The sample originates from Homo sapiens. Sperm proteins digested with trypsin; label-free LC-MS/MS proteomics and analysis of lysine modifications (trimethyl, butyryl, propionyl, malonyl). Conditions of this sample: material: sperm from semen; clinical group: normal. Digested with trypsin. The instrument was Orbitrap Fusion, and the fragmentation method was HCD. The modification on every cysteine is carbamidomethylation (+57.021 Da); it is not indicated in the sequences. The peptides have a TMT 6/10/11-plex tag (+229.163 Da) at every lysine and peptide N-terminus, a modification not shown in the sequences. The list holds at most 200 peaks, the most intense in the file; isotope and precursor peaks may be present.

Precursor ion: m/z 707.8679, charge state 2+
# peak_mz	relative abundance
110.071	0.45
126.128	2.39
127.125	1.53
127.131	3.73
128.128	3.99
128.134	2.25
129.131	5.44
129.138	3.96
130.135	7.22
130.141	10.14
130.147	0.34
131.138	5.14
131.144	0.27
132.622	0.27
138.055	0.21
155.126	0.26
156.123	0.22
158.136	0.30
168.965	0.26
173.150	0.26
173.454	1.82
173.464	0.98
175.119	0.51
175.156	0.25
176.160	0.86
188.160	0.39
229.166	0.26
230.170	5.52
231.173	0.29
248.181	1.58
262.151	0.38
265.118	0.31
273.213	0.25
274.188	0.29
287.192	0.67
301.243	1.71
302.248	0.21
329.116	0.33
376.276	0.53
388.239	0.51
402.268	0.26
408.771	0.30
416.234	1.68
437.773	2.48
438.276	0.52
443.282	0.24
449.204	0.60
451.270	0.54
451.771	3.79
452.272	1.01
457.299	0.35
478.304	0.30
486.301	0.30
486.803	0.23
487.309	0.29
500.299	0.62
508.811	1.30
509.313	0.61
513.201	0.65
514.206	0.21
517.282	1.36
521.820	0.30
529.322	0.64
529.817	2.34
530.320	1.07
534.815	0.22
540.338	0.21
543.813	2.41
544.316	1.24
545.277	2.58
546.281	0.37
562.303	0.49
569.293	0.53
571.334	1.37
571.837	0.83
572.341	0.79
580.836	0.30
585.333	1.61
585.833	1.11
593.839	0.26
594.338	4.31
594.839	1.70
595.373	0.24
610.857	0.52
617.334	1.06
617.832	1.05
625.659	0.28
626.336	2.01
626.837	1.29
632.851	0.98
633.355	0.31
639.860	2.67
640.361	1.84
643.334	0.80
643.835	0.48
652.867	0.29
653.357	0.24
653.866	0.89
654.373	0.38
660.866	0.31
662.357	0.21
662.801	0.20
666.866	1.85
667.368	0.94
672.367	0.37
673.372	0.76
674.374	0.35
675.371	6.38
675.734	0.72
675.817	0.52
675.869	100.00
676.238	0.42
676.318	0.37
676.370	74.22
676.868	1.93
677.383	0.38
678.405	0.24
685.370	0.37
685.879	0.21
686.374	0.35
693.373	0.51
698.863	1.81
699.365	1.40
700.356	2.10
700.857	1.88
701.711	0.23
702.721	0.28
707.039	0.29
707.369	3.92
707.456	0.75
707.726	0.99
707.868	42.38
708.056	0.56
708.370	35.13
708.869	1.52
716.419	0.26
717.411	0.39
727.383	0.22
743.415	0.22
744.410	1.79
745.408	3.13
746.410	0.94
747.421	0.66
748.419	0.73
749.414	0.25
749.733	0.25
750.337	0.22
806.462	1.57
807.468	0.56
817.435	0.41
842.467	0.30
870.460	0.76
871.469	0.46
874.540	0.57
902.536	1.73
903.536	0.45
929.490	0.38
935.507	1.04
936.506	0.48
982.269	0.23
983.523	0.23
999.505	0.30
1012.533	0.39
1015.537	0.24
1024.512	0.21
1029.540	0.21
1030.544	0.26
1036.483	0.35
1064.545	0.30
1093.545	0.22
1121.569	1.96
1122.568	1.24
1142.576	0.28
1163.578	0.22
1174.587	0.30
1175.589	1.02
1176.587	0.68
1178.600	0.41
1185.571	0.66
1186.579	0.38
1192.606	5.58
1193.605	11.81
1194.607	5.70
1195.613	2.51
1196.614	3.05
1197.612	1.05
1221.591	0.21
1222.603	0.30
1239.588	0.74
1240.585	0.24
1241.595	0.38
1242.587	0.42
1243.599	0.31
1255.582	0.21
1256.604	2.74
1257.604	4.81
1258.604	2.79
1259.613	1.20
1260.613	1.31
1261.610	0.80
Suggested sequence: GEEKPSM[Oxidation]Y
Match confidence: fairly high
Modifications: oxidation on M7
Elemental formula: C56[13C]8H101N11[15N]2O20S
Error: -0.2 ppm
Matched intensity: 70%
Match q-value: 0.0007
From protein: Proteasome activator complex subunit 2 (PSME2, Q9UL46)
Position in protein: 232-239
Protein's organism: Homo sapiens
Measured neutral mass: 1413.721 Da
Residues whose order the peaks leave open: none
Assignments:
126.128 tag reporter
127.125 tag reporter
127.131 tag reporter
128.128 tag reporter
128.134 tag reporter
129.131 tag reporter
129.138 tag reporter
130.135 tag reporter
130.141 tag reporter
130.147 tag reporter
131.138 tag reporter
131.144 tag reporter
230.170 tag ion
231.173 tag ion 13C
265.118 y2-CH4SO
287.192 b1
329.116 y2
388.239 a2
416.234 b2
449.204 y4-CH4SO
451.771 b4++
452.272 b4++ 13C
500.299 b5++
513.201 y4
514.206 y4 13C
517.282 a3
543.813 b6++
544.316 b6++ 13C
545.277 b3
546.281 b3 13C
617.334 b7++
617.832 b7++ 13C
675.869 parent-CH4SO++
676.370 parent-CH4SO++ 13C
676.868 parent-CH4SO++ 13C2
698.863 parent-H2O++
699.365 parent-H2O++ 13C
707.868 parent++
708.370 parent++ 13C
708.869 parent++ 13C2
806.462 y5-CH4SO
807.468 y5-CH4SO 13C
870.460 y5
871.469 y5 13C
874.540 a4
902.536 b4
903.536 b4 13C
935.507 y6-CH4SO
936.506 y6-CH4SO 13C
999.505 y6
1064.545 y7-CH4SO